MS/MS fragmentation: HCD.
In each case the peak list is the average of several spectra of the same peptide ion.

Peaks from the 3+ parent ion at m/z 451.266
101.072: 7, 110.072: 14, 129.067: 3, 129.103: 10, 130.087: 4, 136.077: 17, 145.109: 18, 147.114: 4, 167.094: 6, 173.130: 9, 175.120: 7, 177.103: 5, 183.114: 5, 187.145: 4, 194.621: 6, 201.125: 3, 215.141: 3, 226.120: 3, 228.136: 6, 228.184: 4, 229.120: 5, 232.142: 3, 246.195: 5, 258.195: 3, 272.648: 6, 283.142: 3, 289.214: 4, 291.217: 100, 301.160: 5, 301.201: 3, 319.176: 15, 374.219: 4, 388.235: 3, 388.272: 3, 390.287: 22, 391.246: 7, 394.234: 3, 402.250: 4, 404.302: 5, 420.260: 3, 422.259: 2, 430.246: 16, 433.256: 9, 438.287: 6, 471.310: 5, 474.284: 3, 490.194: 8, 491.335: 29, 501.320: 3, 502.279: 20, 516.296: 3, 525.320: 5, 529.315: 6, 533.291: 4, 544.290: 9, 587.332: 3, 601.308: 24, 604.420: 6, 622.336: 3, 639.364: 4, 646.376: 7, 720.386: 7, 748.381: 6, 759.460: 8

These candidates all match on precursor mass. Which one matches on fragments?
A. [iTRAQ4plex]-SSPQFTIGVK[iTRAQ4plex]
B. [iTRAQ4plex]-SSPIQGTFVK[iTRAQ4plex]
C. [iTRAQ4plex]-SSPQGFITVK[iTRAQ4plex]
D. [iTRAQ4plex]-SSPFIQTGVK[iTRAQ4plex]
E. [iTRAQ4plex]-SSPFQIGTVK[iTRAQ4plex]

C, [iTRAQ4plex]-SSPQGFITVK[iTRAQ4plex]. Matched b and y ions stand at 5 for A, 5 for B, 9 for C, 4 for D and 5 for E.

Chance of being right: 0.99
Fragment ions: 101.072 imm(Q), 145.109 tag ion, 173.130 TV-CO internal, 183.114 TV-H2O internal, 187.145 IT-CO internal, 201.125 TV internal, 215.141 IT internal, 226.120 PQ internal, 232.142 b1+, 283.142 PQG internal, 291.217 y1+, 319.176 b2+, 374.219 y9+++, 388.235 a3+, 390.287 y2+, 491.335 y3+, 516.296 a4+, 544.290 b4+, 601.308 b5+, 604.420 y4+, 720.386 a6+, 748.381 b6+